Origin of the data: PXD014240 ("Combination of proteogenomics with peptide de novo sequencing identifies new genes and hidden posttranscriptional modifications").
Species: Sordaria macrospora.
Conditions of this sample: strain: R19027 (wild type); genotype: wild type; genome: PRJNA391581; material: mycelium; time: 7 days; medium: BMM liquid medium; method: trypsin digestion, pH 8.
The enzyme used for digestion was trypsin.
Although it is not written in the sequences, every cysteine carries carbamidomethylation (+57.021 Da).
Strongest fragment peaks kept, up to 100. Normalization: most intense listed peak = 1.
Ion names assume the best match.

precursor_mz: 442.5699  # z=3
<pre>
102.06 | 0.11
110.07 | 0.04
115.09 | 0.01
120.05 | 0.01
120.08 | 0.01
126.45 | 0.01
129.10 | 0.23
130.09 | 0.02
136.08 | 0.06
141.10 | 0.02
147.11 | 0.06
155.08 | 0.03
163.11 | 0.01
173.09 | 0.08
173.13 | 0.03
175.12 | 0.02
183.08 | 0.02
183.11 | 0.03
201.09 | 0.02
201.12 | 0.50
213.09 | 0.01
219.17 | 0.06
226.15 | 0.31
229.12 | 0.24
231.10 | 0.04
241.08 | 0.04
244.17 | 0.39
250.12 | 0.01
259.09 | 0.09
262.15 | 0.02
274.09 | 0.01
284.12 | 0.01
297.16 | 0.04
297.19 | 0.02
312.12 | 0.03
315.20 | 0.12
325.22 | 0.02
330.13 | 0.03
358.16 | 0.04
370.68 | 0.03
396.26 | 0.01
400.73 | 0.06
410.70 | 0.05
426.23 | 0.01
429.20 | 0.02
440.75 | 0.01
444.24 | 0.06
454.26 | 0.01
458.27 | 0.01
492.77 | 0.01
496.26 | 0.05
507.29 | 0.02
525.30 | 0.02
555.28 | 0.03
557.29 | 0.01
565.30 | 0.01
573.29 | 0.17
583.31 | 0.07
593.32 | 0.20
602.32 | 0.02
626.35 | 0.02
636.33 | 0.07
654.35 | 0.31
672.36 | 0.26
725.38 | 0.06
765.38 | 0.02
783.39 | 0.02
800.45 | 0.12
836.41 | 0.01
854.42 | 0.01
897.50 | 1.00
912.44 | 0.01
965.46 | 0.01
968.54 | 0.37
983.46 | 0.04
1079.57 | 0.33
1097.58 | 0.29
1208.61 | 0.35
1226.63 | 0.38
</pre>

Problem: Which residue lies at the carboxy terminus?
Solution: K (lysine).

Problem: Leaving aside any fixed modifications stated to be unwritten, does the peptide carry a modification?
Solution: No, there is none to report.

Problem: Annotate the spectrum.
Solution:
897.50 → y8
201.12 → a2
244.17 → y2
1226.63 → y11
968.54 → y9
1208.61 → y11-H2O
1079.57 → y10-H2O
226.15 → y2-H2O
654.35 → b6
1097.58 → y10
672.36 → y6
229.12 → b2
129.10 → y1-H2O
573.29 → y5
800.45 → y7
315.20 → y3
102.06 → imm E
259.09 → internal-EE
173.09 → internal-EA-CO
636.33 → b6-H2O
583.31 → internal-PKVEE
400.73 → y7^2+
444.24 → y4
147.11 → y1
241.08 → internal-EE-H2O
231.10 → internal-EE-CO
358.16 → b3
312.12 → internal-EEA-H2O
555.28 → y5-H2O
330.13 → internal-EEA
429.20 → b4
626.35 → a6
201.09 → internal-EA
297.19 → y3-H2O
325.22 → internal-PKV
183.08 → internal-EA-H2O
130.09 → y1-NH3
426.23 → y4-H2O
454.26 → internal-PKVE
396.26 → internal-APKV
440.75 → y8-NH3^2+

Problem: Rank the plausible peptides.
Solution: VEEAPKVEEAPK
How sure: secure
Could also be: none

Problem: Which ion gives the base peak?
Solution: m/z 897.50: y8, the last 8 residues (PKVEEAPK), charge 1+.

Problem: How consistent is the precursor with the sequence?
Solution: Theoretical m/z = 442.5698, thus error = +0.3 ppm.